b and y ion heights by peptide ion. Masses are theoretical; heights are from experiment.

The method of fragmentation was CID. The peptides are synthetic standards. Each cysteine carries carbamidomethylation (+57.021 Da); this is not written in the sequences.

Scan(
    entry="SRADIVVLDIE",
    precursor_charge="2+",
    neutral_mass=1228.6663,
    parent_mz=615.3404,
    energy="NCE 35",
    msms={261.145: (8, "y2"), 371.216: (3, "b7(2+)"), 376.171: (10, "y3"), 427.758: (16, "b8(2+)"), 430.204: (1, "b4"), 485.272: (58, "b9(2+)"), 489.255: (20, "y4"), 541.814: (100, "b10(2+)"), 543.289: (10, "b5"), 571.824: (5, "y10(2+)"), 588.324: (19, "y5"), 642.357: (20, "b6"), 687.392: (4, "y6"), 741.425: (34, "b7"), 854.509: (39, "b8"), 969.536: (64, "b9"), 1082.620: (12, "b10")}
)

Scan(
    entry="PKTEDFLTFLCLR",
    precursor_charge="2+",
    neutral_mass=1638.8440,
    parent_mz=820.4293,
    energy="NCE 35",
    msms={288.203: (4, "y2"), 327.203: (6, "b3"), 359.674: (2, "b6(2+)"), 405.221: (2, "y6(2+)"), 416.216: (6, "b7(2+)"), 448.234: (22, "y3"), 456.245: (16, "b4"), 461.763: (7, "y7(2+)"), 535.297: (15, "y8(2+)"), 540.274: (7, "b9(2+)"), 561.318: (49, "y4"), 571.272: (37, "b5"), 592.810: (13, "y9(2+)"), 596.816: (3, "b10(2+)"), 657.332: (15, "y10(2+)"), 676.831: (15, "b11(2+)"), 708.386: (90, "y5"), 718.341: (37, "b6"), 733.373: (8, "b12(2+)"), 771.903: (48, "y12(2+)"), 809.434: (90, "y6"), 831.425: (28, "b7"), 922.518: (43, "y7"), 932.472: (75, "b8"), 1069.586: (100, "y8"), 1079.541: (40, "b9"), 1184.613: (37, "y9"), 1192.625: (14, "b10"), 1313.656: (34, "y10"), 1352.656: (8, "b11"), 1414.703: (72, "y11"), 1465.740: (13, "b12"), 1542.798: (3, "y12")}
)

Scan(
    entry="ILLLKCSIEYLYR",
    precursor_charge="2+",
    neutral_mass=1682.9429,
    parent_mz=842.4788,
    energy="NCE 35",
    msms={338.182: (4, "y2"), 340.259: (20, "b3"), 451.266: (4, "y3"), 453.344: (5, "b4"), 581.438: (2, "b5"), 614.330: (19, "y4"), 616.311: (15, "y9(2+)"), 617.349: (2, "b10(2+)"), 672.853: (19, "y10(2+)"), 673.891: (2, "b11(2+)"), 729.395: (40, "y11(2+)"), 741.469: (8, "b6"), 743.372: (14, "y5"), 785.937: (11, "y12(2+)"), 828.501: (3, "b7"), 856.456: (7, "y6"), 941.585: (5, "b8"), 943.488: (26, "y7"), 1070.628: (8, "b9"), 1103.519: (100, "y8"), 1231.614: (43, "y9"), 1233.691: (4, "b10"), 1344.698: (12, "y10"), 1346.775: (4, "b11"), 1457.782: (5, "y11"), 1509.839: (3, "b12")}
)

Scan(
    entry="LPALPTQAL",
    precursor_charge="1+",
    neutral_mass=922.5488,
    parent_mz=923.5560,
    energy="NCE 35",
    msms={282.181: (3, "b3"), 331.198: (3, "y3"), 395.265: (4, "b4"), 432.245: (2, "y4"), 492.318: (1, "b5"), 529.298: (100, "y5"), 593.366: (5, "b6"), 642.382: (24, "y6"), 713.419: (2, "y7"), 721.424: (26, "b7"), 792.461: (36, "b8"), 810.472: (13, "y8")}
)

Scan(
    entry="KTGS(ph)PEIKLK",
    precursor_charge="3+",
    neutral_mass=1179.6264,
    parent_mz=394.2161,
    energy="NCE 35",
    msms={130.602: (7, "y2(2+)"), 147.113: (7, "y1"), 194.650: (2, "y3(2+)"), 227.589: (6, "b4(2+)"), 230.150: (2, "b2"), 251.192: (33, "y4(2+)"), 260.197: (12, "y2"), 276.115: (1, "b5(2+)"), 287.171: (1, "b3"), 315.713: (4, "y5(2+)"), 340.636: (7, "b6(2+)"), 364.239: (100, "y6(2+)"), 388.292: (87, "y3"), 447.738: (2, "y7(2+)"), 454.170: (4, "b4"), 461.226: (3, "b8(2+)"), 476.249: (7, "y8(2+)"), 501.376: (24, "y4"), 517.768: (19, "b9(2+)"), 526.773: (59, "y9(2+)"), 630.419: (3, "y5"), 680.265: (7, "b6"), 727.471: (5, "y6"), 793.349: (1, "b7"), 921.444: (1, "b8")}
)

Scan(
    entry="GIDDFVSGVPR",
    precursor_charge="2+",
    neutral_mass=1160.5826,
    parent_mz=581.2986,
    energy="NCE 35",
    msms={171.113: (1, "b2"), 175.119: (5, "y1"), 272.172: (95, "y2"), 286.140: (4, "b3"), 371.240: (13, "y3"), 401.167: (5, "b4"), 428.262: (40, "y4"), 438.732: (1, "y8(2+)"), 496.246: (8, "y9(2+)"), 515.294: (84, "y5"), 548.235: (25, "b5"), 552.788: (7, "y10(2+)"), 614.362: (43, "y6"), 647.304: (50, "b6"), 734.336: (28, "b7"), 761.430: (13, "y7"), 791.357: (8, "b8"), 876.457: (10, "y8"), 890.425: (100, "b9"), 987.478: (4, "b10"), 991.484: (21, "y9")}
)

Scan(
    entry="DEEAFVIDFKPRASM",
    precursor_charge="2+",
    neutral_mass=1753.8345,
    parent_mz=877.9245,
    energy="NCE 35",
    msms={374.119: (8, "b3"), 418.726: (2, "y7(2+)"), 445.157: (19, "b4"), 464.229: (3, "y4"), 476.239: (5, "y8(2+)"), 532.781: (6, "y9(2+)"), 561.281: (93, "y5"), 582.316: (12, "y10(2+)"), 592.225: (19, "b5"), 597.787: (32, "b10(2+)"), 646.314: (9, "b11(2+)"), 655.850: (17, "y11(2+)"), 689.376: (31, "y6"), 691.293: (56, "b6"), 724.364: (6, "b12(2+)"), 755.890: (12, "y13(2+)"), 759.883: (7, "b13(2+)"), 803.399: (16, "b14(2+)"), 804.377: (27, "b7"), 820.411: (34, "y14(2+)"), 836.445: (100, "y7"), 919.404: (12, "b8"), 951.472: (73, "y8"), 1064.556: (77, "y9"), 1066.473: (25, "b9"), 1163.624: (37, "y10"), 1194.568: (4, "b10"), 1310.693: (11, "y11"), 1381.730: (3, "y12")}
)

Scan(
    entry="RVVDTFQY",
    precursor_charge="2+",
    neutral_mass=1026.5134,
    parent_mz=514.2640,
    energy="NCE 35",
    msms={182.081: (48, "y1"), 286.164: (2, "b5(2+)"), 310.140: (18, "y2"), 355.245: (11, "b3"), 359.698: (23, "b6(2+)"), 423.727: (65, "b7(2+)"), 457.208: (5, "y3"), 470.272: (5, "b4"), 558.256: (2, "y4"), 571.320: (23, "b5"), 673.283: (5, "y5"), 718.388: (43, "b6"), 846.447: (100, "b7")}
)

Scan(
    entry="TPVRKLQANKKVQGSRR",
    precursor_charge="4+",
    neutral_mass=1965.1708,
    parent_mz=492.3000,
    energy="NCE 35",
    msms={175.119: (7, "y1"), 199.108: (3, "b2"), 298.176: (3, "b3"), 302.170: (4, "y5(2+)"), 348.232: (9, "b6(2+)"), 351.704: (12, "y6(2+)"), 358.216: (3, "y9(3+)"), 381.895: (9, "y10(3+)"), 412.261: (4, "b7(2+)"), 415.751: (33, "y7(2+)"), 422.266: (4, "b11(3+)"), 424.581: (4, "y11(3+)"), 447.780: (6, "b8(2+)"), 454.277: (6, "b4"), 455.289: (9, "b12(3+)"), 475.274: (4, "y4"), 479.799: (7, "y8(2+)"), 497.975: (4, "b13(3+)"), 504.801: (6, "b9(2+)"), 516.983: (1, "b14(3+)"), 536.820: (37, "y9(2+)"), 545.993: (1, "b15(3+)"), 557.008: (21, "y14(3+)"), 568.849: (16, "b10(2+)"), 572.339: (90, "y10(2+)"), 582.372: (12, "b5"), 590.031: (97, "y15(3+)"), 598.027: (84, "b16(3+)"), 603.332: (4, "y5"), 622.382: (100, "y16(3+)"), 632.896: (4, "b11(2+)"), 636.368: (18, "y11(2+)"), 682.430: (4, "b12(2+)"), 692.910: (4, "y12(2+)"), 695.456: (4, "b6"), 702.401: (1, "y6"), 756.958: (4, "y13(2+)"), 823.515: (3, "b7")}
)

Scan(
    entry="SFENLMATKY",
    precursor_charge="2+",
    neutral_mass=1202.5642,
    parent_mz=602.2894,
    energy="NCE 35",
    msms={182.081: (25, "y1"), 235.108: (17, "b2"), 310.176: (44, "y2"), 364.150: (7, "b3"), 411.224: (25, "y3"), 478.193: (8, "b4"), 482.261: (41, "y4"), 485.239: (5, "y8(2+)"), 511.752: (80, "b9(2+)"), 558.773: (3, "y9(2+)"), 591.277: (36, "b5"), 613.301: (31, "y5"), 722.318: (66, "b6"), 726.385: (7, "y6"), 793.355: (19, "b7"), 840.428: (19, "y7"), 894.403: (63, "b8"), 969.471: (39, "y8"), 1022.498: (100, "b9")}
)